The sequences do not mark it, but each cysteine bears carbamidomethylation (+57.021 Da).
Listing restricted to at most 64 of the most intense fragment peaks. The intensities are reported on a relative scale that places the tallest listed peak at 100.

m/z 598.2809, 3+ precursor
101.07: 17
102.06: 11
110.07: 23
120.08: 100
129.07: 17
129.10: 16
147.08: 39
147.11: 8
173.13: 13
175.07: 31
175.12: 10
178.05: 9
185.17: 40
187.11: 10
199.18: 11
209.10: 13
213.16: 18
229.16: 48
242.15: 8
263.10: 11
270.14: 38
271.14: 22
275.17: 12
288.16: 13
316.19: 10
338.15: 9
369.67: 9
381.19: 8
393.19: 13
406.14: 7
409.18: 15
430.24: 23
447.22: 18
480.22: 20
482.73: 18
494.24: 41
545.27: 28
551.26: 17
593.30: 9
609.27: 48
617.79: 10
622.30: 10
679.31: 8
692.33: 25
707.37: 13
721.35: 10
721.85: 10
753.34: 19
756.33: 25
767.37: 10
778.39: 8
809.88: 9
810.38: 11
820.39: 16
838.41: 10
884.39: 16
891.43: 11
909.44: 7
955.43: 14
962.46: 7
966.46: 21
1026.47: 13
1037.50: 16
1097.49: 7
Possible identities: {"SSLAAEHAAAGAFDTAM(+15.99)R": "confident, 99%"}
Mods: oxidation on M17 | Calculated monoisotopic mass: 1791.8210 Da | Mass error: -0.1 ppm | Intensity explained: 67% | Cleavages seen: 12 of 17 | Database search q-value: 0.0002 | Measured neutral mass: 1791.821 Da | Order not fixed by the main ion series: A4-E6, H7-A8, A16-M17
Fragment ions:
101.07: 17 = int AG-CO
102.06: 11 = Imm-E
110.07: 23 = Imm-H
120.08: 100 = Imm-F
129.07: 17 = int AG
129.10: 16 = unknown
147.08: 39 = a2
147.11: 8 = unknown
173.13: 13 = unknown
175.07: 31 = b2
175.12: 10 = y1
178.05: 9 = unknown
185.17: 40 = unknown
187.11: 10 = unknown
199.18: 11 = unknown
209.10: 13 = int HA
213.16: 18 = unknown
229.16: 48 = unknown
242.15: 8 = unknown
263.10: 11 = int FD
270.14: 38 = b3-H2O
271.14: 22 = int AAAG
275.17: 12 = unknown
288.16: 13 = b3
316.19: 10 = unknown
338.15: 9 = int AEH
369.67: 9 = y6-H2O^2
381.19: 8 = unknown
393.19: 13 = y3
406.14: 7 = unknown
409.18: 15 = int AAEH
430.24: 23 = y4-CH4SO
447.22: 18 = unknown
480.22: 20 = unknown
482.73: 18 = unknown
494.24: 41 = y4
545.27: 28 = y5-CH4SO
551.26: 17 = unknown
593.30: 9 = unknown
609.27: 48 = y5
617.79: 10 = y12^2
622.30: 10 = unknown
679.31: 8 = unknown
692.33: 25 = y6-CH4SO
707.37: 13 = unknown
721.35: 10 = unknown
721.85: 10 = unknown
753.34: 19 = y15^2
756.33: 25 = y6
767.37: 10 = b8
778.39: 8 = unknown
809.88: 9 = y16^2
810.38: 11 = y16^2 iso1
820.39: 16 = b9-H2O
838.41: 10 = b9
884.39: 16 = y8
891.43: 11 = b10-H2O
909.44: 7 = b10
955.43: 14 = y9
962.46: 7 = unknown
966.46: 21 = b11
1026.47: 13 = y10
1037.50: 16 = b12
1097.49: 7 = unknown

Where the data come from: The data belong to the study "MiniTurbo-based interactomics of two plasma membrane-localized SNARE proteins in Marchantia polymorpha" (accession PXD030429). The sample was taken from Marchantia polymorpha. The study sets up miniTurbo-based proximity biotin labelling in the liverwort Marchantia polymorpha, using the plasma membrane SNARE proteins MpSYP12A and MpSYP13B as baits. Streptavidin pulldowns are compared with a Myc co-immunoprecipitation approach to identify candidate interactors of each SNARE. Peptides were produced with trypsin as the protease. The measurements used Q Exactive as the mass spectrometer and HCD for fragmentation.